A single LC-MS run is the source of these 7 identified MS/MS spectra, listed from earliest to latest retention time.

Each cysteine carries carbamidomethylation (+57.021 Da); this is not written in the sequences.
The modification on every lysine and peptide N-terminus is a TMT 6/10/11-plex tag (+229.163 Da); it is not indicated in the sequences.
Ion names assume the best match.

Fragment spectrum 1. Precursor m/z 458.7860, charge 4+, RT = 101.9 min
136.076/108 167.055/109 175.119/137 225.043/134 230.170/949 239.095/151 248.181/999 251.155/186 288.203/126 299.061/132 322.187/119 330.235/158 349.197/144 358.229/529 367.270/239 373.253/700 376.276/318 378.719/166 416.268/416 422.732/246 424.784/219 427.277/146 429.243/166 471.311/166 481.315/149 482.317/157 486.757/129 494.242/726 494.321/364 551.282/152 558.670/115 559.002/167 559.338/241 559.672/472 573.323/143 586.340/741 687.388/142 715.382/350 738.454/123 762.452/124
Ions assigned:
whole tag 230.170
b3 586.340
y5^3 373.253
b1 358.229
y6^3 416.268
y4-17^2 494.321
b4 715.382
y1 376.276
y2^2 367.270
y3^2 424.784
b2 471.311
a1 330.235
a4 687.388
Top candidate: QIDEIRDKK
P(correct): 99%
Mods: only the fixed ones
Bond coverage: 7 of 8
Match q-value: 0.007

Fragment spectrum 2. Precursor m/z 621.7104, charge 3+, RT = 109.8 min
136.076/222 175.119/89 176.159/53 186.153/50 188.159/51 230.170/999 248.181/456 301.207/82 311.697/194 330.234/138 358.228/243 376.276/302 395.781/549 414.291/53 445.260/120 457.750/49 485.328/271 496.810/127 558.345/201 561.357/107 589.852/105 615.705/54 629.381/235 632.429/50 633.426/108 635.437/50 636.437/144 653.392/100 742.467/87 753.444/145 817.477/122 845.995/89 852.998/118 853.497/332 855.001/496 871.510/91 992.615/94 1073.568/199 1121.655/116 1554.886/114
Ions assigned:
whole tag 230.170
y3^2 395.781
b6-18 853.497
y1 376.276
b1 358.228
b4 629.381
b3 558.345
b8 1073.568
y10^2 753.444
a1 330.234
y5^2 496.810
b2 445.260
y6 1121.655
y8^2 653.392
y5 992.615
b6 871.510
b5 742.467
prec-18^3 615.705
Top candidate: QSLAIESDGKK
P(correct): 99%
Mods: only the fixed ones
Bond coverage: 8 of 10
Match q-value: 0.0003

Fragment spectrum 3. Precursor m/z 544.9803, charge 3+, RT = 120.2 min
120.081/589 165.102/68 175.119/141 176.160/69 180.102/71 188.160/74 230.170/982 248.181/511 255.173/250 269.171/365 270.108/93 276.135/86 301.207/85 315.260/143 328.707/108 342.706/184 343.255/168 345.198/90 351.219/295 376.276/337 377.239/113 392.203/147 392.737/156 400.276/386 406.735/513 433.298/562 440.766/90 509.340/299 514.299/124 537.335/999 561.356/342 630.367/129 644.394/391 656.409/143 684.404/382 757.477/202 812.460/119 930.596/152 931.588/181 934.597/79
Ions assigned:
b3 537.335
whole tag 230.170
Imm-F 120.081
y2 433.298
b5^2 406.735
y4-64 644.394
b2 400.276
b4 684.404
b3^2 269.171
y3 561.356
y1 376.276
a3 509.340
y5-64 757.477
b4^2 342.706
b1 343.255
a1 315.260
a4 656.409
b5 812.460
int FQ 276.135
Top candidate: IGHFQLM[Oxidation]QGK
P(correct): 99%
Mods: oxidation on M7
Bond coverage: 8 of 9
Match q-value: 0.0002

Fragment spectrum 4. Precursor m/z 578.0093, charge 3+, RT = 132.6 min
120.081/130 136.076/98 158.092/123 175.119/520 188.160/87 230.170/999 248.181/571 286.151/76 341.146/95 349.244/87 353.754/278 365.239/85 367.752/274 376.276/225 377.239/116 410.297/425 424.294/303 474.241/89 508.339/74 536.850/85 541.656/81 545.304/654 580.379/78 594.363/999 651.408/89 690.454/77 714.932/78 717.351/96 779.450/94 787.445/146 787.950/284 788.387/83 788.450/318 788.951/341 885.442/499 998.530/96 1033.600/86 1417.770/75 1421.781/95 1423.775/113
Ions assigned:
whole tag 230.170
b7^2 594.363
y4 545.304
y1 175.119
y8 885.442
b3^2 424.294
b2^2 367.752
Imm-F 120.081
y1-17 158.092
b1 377.239
y6 717.351
y9 998.530
int PAGD 341.146
b10^2 779.450
a1 349.244
b6^2 536.850
y7 788.387
b9^2 714.932
y2-18 286.151
b5^2 508.339
Top candidate: FKLPAGDLQER
P(correct): 99%
Mods: only the fixed ones
Bond coverage: 9 of 10
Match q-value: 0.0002

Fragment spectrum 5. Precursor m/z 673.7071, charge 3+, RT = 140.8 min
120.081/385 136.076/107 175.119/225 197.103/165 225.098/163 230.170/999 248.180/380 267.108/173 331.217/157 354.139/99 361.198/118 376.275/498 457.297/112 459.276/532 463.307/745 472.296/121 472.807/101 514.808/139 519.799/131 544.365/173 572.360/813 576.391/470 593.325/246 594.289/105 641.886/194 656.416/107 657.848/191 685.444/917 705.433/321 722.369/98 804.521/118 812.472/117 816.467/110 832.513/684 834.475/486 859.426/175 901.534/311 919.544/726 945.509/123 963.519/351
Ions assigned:
whole tag 230.170
b4 685.444
b3 572.360
y2 463.307
b6 919.544
b5 832.513
b2 459.276
y1 376.275
y5 834.475
y3 576.391
Imm-F 120.081
y6 963.519
y4 705.433
b6-18 901.534
b8^2 593.325
b9^2 657.848
a3 544.365
int HE 267.108
int SH-28 197.103
int SH 225.098
b1 331.217
b7-18^2 519.799
y6-18 945.509
a5 804.521
y5-18 816.467
int SHE 354.139
b10^2 722.369
Top candidate: TQLLFSHEEELSK
P(correct): 99%
Mods: only the fixed ones
Bond coverage: 12 of 12
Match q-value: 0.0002

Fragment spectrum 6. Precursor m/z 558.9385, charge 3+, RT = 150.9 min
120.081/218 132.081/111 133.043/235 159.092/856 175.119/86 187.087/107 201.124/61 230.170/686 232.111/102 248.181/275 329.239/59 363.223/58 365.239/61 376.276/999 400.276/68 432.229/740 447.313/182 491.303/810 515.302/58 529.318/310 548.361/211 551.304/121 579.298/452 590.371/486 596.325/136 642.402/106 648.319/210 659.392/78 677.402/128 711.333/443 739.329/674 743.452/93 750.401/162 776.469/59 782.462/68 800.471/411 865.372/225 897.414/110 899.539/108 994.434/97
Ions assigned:
y1 376.276
Imm-W 159.092
y2 491.303
b2 432.229
whole tag 230.170
b4 739.329
y3 590.371
b3 579.298
a4 711.333
Imm-C(cam) 133.043
Imm-F 120.081
y4 750.401
a3 551.304
Top candidate: SDFCWCVDK
P(correct): 99%
Mods: only the fixed ones
Bond coverage: 7 of 8
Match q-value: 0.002
Another precursor seems to contribute: VAEITGVVETAK (3+), giving b2 400.276, y2 447.313, b3 529.318, y3 548.361, b4 642.402, y4 677.402, b5 743.452, y5 776.469, b6 800.471, b7 899.539

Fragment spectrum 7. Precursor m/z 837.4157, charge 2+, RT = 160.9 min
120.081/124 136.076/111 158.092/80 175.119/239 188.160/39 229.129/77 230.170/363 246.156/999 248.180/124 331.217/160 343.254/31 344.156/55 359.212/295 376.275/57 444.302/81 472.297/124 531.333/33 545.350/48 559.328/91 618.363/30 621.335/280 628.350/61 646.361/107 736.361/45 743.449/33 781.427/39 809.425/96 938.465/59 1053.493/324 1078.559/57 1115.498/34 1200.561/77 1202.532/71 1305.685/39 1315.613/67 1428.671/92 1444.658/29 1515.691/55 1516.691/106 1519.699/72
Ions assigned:
y2 246.156
whole tag 230.170
b7 1053.493
b1 359.212
y5 621.335
y1 175.119
a1 331.217
Imm-F 120.081
b2 472.297
Imm-Y 136.076
b4 646.361
b5 809.425
b10 1428.671
b3 559.328
a2 444.302
y1-17 158.092
y2-17 229.129
b8 1200.561
y10 1202.532
y11 1315.613
b4-18 628.350
b6 938.465
y3-17 344.156
y6 736.361
a5 781.427
y9 1115.498
a3 531.333
a4 618.363
Top candidate: ELSSYEDFLDAR
P(correct): 99%
Mods: only the fixed ones
Bond coverage: 10 of 11
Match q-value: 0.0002

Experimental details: Sample origin: Homo sapiens. The sample: material: lung tissue; clinical group: never-smoker lung adenocarcinoma without EGFR or ALK alteration; extract: tryptic peptides, high-pH reversed-phase fraction, global proteome; fraction: 21. The proteins were cleaved with trypsin. Precursors were fragmented using HCD; instrument: Q Exactive.